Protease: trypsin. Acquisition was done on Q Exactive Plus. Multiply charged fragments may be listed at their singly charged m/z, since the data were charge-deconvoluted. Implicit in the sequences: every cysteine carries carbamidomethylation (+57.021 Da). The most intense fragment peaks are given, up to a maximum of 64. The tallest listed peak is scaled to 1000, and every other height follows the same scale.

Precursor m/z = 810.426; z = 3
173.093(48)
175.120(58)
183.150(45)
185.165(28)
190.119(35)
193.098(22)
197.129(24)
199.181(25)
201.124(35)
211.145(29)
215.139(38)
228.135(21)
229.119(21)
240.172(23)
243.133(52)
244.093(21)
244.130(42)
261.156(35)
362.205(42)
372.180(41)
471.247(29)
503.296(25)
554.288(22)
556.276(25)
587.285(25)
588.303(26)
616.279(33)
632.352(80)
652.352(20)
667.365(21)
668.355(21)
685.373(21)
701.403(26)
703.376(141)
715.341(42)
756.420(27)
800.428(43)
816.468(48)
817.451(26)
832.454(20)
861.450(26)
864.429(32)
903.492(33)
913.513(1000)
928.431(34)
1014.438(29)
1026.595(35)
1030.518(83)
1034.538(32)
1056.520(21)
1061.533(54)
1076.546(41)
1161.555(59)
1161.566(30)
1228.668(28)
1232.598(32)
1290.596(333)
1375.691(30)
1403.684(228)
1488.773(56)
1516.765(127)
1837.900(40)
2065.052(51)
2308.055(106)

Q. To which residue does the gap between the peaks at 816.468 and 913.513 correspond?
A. Taking the difference yields 97.045, in agreement with proline (P), residue mass 97.053.

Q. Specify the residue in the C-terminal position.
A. Arginine (R).

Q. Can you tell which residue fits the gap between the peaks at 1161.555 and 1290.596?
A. Here the gap is 129.041, a match for glutamate (E) with its residue mass of 129.043.

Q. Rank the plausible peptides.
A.
#1 YAQLRPWDMELIPLAEQISR (secure, 99%)

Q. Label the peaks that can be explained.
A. 175.120 is y1 | 503.296 is y4 | 703.376 is y6 | 816.468 is y7 | 913.513 is y8 | 1026.595 is y9 | 632.352 is b5 | 1030.518 is b8 | 1161.555 is b9 | 1290.596 is b10 | 1403.684 is b11 | 1516.765 is b12 | 1375.691 is a11 | 1488.773 is a12 | 183.150 is internal IP-CO | 201.124 is internal IS | 211.145 is internal IP | 215.139 is internal EL-CO | 243.133 is internal EL

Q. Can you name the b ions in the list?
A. b5, b8, b9, b10, b11 and b12.

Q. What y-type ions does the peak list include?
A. y1, y4, y6, y7, y8 and y9.